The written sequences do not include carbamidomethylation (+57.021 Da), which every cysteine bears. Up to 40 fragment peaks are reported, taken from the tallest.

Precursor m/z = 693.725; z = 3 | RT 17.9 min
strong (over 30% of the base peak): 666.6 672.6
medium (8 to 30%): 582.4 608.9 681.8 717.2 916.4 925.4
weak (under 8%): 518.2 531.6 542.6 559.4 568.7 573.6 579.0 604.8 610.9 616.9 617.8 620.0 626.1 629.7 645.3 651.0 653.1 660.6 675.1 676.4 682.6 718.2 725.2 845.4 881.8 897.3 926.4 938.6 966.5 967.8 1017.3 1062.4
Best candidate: AANRVNVSIHTAKPGM(ox)VIGK - very high, 99%
Modifications: oxidation on M16; Elemental formula: C89H155N29O26S; Share of listed intensity explained: 60%; Bond coverage: 8 of 19; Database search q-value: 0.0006; Source protein: Small ribosomal subunit protein uS3 (rpsC, A0A2T5IP89); Organism: Trichococcus patagoniensis; Precursor neutral mass: 2078.153 Da; Residues the ladder does not order: A1-N6, S8-I9, P14-V17, I18-K20
Fragment ions:
b11++ 582.4
b12-H2O++ 608.9
b6 626.1
b13-H2O++ 672.6
b13++ 681.8
y7 717.2
y7 M+1 718.2
b7 725.2
y8 845.4
b17++ 881.8
y9 916.4
b9 925.4
b9 M+1 926.4
b10 1062.4

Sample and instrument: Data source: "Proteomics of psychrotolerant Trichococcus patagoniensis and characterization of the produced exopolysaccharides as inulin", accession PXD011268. This sample is of Trichococcus patagoniensis origin. Conditions of this sample: strain: DSM 18806T; material: cells; treatment: growth at 30 °C; extract: French press lysate, in-gel tryptic digest; fraction: gel slice d. Digestion of the proteins employed trypsin. Which instrument and fragmentation? LTQ Orbitrap and CID. Low-resolution MS/MS; allow 0.5 m/z on fragment masses.